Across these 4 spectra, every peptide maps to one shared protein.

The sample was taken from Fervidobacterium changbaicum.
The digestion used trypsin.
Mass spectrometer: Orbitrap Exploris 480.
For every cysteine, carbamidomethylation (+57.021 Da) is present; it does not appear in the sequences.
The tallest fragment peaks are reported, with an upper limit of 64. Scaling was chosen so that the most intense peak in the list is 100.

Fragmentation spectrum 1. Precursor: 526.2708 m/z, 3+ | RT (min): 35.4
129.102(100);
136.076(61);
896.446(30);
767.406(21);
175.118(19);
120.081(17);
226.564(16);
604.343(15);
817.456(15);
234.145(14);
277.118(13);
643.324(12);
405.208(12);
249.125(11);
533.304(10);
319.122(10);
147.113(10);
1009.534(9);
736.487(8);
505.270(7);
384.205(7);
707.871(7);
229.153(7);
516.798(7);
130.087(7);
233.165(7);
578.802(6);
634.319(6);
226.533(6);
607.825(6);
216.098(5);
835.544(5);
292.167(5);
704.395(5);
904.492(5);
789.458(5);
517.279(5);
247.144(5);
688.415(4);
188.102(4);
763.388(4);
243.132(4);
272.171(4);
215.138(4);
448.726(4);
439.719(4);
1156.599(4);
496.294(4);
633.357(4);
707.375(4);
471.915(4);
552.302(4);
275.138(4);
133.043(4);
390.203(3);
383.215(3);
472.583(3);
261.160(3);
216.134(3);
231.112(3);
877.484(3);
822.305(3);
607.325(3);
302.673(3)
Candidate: YKEFIEYAKTER (very high)
Peak identities: {"Y immonium": 136.076, "y7": 896.446, "y6": 767.406, "y1": 175.118, "F immonium": 120.081, "y5": 604.343, "int EF": 277.118, "y10^2": 643.324, "y3": 405.208, "int EF-CO": 249.125, "y4": 533.304, "y8": 1009.534, "y8^2": 505.270, "y6^2": 384.205, "int FI-CO": 233.165, "y9^2": 578.802, "y10-H2O^2": 634.319, "b2": 292.167, "int IE": 243.132, "int IE-CO": 215.138, "y7^2": 448.726, "y7-H2O^2": 439.719, "y9": 1156.599, "y11^2": 707.375, "y11^3": 471.915, "b2-NH3": 275.138, "int EFI": 390.203, "int FI": 261.160, "y5^2": 302.673}

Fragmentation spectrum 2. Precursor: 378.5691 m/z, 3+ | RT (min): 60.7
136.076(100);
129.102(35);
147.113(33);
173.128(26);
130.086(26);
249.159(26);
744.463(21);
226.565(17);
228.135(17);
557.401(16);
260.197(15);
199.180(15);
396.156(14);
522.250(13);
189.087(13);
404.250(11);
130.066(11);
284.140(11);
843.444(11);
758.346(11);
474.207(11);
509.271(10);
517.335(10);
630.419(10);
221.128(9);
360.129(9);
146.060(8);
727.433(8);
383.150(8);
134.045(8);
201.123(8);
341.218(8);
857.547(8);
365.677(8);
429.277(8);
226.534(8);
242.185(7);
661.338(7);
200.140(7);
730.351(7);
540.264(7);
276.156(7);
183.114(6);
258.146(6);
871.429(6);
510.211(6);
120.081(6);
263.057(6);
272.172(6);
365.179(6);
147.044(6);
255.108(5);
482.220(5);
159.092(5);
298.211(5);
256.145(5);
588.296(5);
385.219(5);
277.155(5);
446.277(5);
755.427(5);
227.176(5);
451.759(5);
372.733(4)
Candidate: YILNLLKEK (very high)
Peak identities: {"Y immonium": 136.076, "y1-H2O": 129.102, "y1": 147.113, "y1-NH3": 130.086, "a2": 249.159, "y6": 744.463, "y3": 404.250, "y2-NH3^2": 130.066, "y4": 517.335, "y5": 630.419, "y6-NH3": 727.433, "int ILN": 341.218, "y7": 857.547, "y7^2": 429.277, "y2": 276.156, "y2-H2O": 258.146, "b2": 277.155, "y6^2": 372.733}

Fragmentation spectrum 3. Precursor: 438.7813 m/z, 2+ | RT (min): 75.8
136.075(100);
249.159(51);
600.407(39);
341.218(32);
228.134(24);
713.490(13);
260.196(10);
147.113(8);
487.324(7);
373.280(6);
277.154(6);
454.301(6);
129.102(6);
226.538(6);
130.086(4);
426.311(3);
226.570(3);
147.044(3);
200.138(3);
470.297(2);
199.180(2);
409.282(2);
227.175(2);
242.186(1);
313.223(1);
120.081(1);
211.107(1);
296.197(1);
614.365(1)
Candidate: YILNLLK (high); alternatively YILNIIK (very low)
Leucine and isoleucine cannot be told apart here.
Peak identities, assuming the first: {"Y immonium": 136.075, "a2": 249.159, "y5": 600.407, "int ILN": 341.218, "int LN": 228.134, "y6": 713.490, "y2": 260.196, "y1": 147.113, "y4": 487.324, "y3": 373.280, "b2": 277.154, "int ILNL": 454.301, "y1-H2O": 129.102, "y1-NH3": 130.086, "int LN-CO": 200.138, "y4-NH3": 470.297, "int IL-CO": 199.180, "int IL": 227.175, "y2-H2O": 242.186}

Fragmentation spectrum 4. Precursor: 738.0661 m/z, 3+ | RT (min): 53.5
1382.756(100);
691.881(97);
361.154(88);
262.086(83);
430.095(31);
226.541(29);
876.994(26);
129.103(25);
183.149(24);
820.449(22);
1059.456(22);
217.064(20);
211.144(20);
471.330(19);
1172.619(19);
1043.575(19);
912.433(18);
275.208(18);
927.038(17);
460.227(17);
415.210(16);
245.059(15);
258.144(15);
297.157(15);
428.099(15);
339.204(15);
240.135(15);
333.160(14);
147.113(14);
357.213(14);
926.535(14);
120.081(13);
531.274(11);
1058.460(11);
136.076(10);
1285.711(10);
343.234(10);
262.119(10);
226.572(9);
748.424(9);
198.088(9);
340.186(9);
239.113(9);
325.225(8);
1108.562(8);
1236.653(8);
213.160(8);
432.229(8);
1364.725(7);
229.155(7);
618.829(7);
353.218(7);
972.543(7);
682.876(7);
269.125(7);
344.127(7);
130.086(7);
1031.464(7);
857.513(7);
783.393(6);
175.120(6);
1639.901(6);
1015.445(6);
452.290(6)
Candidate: M[Oxidation]NVVLGSIPLEGEEKEPVKK (very high)
Peak identities: {"y12": 1382.756, "y12^2": 691.881, "b3": 361.154, "b2": 262.086, "y16^2": 876.994, "y1-H2O": 129.103, "int IP-CO": 183.149, "y15^2": 820.449, "int IP": 211.144, "y4": 471.330, "y10": 1172.619, "y9": 1043.575, "y2": 275.208, "y17^2 iso1": 927.038, "b4": 460.227, "b2-NH3": 245.059, "int EK": 258.144, "b3-CH4SO": 297.157, "int EK-H2O": 240.135, "a3": 333.160, "y1": 147.113, "int VLGS": 357.213, "y17^2": 926.535, "y11": 1285.711, "y13^2": 748.424, "b2-CH4SO": 198.088, "int PLE": 340.186, "int PVK": 325.225, "int VL": 213.160, "a4": 432.229, "y12-H2O^2": 682.876, "b3-NH3": 344.127, "y1-NH3": 130.086, "y7": 857.513, "y15": 1639.901}

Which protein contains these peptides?
M18 family aminopeptidase (CBS1_02125, A0ABX5QQN0).

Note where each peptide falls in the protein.
YKEFIEYAKTER (23-34), MNVVLGSIPLEGEEKEPVKK (180-199), YILNLLK (200-206), YILNLLKEK (200-208).

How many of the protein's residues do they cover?
Sequence coverage: 41/447 residues, 9%.